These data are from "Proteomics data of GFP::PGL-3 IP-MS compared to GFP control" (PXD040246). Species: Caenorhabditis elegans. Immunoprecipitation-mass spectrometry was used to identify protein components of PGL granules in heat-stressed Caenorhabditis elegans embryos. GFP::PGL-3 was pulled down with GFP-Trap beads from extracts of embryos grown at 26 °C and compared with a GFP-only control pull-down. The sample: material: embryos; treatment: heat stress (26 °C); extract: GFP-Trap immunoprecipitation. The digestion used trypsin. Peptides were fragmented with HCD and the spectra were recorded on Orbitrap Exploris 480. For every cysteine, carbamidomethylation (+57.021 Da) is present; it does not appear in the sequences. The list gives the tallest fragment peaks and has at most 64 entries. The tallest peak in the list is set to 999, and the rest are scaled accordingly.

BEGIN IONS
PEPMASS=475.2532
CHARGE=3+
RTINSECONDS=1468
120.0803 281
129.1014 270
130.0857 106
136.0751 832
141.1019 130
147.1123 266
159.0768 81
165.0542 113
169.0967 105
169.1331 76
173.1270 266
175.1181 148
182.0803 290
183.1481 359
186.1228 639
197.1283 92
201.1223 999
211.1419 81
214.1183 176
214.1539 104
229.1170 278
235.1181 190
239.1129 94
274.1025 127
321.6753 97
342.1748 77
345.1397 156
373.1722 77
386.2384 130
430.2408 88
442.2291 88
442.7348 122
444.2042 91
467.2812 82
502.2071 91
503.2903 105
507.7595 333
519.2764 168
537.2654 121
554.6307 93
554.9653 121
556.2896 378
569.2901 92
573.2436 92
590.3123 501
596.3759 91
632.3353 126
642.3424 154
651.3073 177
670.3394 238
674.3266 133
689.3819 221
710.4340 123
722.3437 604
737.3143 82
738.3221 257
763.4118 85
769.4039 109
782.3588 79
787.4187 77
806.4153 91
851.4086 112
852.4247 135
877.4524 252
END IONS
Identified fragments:
175.12 y1 +R
430.24 y4 +ASP
806.42 y7 +QFT
877.45 y8 +A
507.76 y9++ +H
556.29 y10++ +P
214.12 b2 +NV
342.17 y3-NH3
186.12 a2
120.08 F immonium
Peptide call: NVVPHAQFTASPR, probability 0.99
Chemical formula: C63H98N20O18
Calculated monoisotopic mass: 1422.7368 Da
Precursor mass error: +0.7 ppm
Share of listed intensity explained: 20%
Backbone bonds with an ion: 7 of 12
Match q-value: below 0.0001
Protein match: L-type lectin-like domain-containing protein (ile-2, Q22170)
Location: 285-297
Species: Caenorhabditis elegans
Precursor neutral mass: 1422.738 Da
Order not fixed by the main ion series: N1-V2, Q7-T9, A10-P12